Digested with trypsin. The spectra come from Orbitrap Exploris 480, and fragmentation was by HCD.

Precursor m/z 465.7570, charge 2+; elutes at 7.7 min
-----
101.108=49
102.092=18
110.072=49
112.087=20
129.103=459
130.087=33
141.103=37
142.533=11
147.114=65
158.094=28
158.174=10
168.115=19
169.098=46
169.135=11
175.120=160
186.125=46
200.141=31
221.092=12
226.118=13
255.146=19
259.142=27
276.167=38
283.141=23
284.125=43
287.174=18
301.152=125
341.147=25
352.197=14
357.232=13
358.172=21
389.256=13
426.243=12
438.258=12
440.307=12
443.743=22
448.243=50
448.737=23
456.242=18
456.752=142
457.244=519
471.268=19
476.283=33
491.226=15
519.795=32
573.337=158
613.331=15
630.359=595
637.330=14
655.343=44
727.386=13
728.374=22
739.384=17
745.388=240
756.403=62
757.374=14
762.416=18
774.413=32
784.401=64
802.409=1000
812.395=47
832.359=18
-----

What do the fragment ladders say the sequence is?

The uncharged mass of the precursor at m/z 465.7570 (2+) is 929.499 Da.

Reading the y ions from the C-terminus, with water plus a proton (19.018) as the start:
y1 175.120: +156.102 = R
y2 276.167: +101.047 = T
y3 389.256: +113.089 = L/I
y4 476.283: +87.027 = S
y5 573.337: +97.054 = P
y6 630.359: +57.022 = G
y7 745.388: +115.029 = D
y8 802.409: +57.021 = G
Step from the last y ion to MH+: 128.10 = K

Here is the b series, read from the N-terminus and starting from a proton (1.007):
b2 186.125: +185.118 = a gap that fits G + K (order open)
b3 301.152: +115.027 = D
b4 358.172: +57.020 = G
b? 655.343: +297.171 = an unassigned stretch
End of the b ladder to MH+ - H2O: 257.15 = a gap that fits E + K, or R + T (order open)

The peptide assignment is KGDGPSITR, for which the calculated mass is 929.493 Da. Telling L from I takes more than these masses.

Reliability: firm
Labelled peaks:
a1	101.11
imm R-NH3	112.09
y1-NH3	158.09
b2-H2O	168.12
b2-NH3	169.10
y1	175.12
b2	186.13
y2-NH3	259.14
y2	276.17
b3-H2O	283.14
b3-NH3	284.13
y5^2	287.17
b3	301.15
b4-NH3	341.15
b4	358.17
y3	389.26
precursor-H2O^2	456.75
precursor-NH3^2	457.24
y4	476.28
y5	573.34
y6-NH3	613.33
y6	630.36
b7-H2O	637.33
b7	655.34
y7	745.39
y8-H2O	784.40
y8	802.41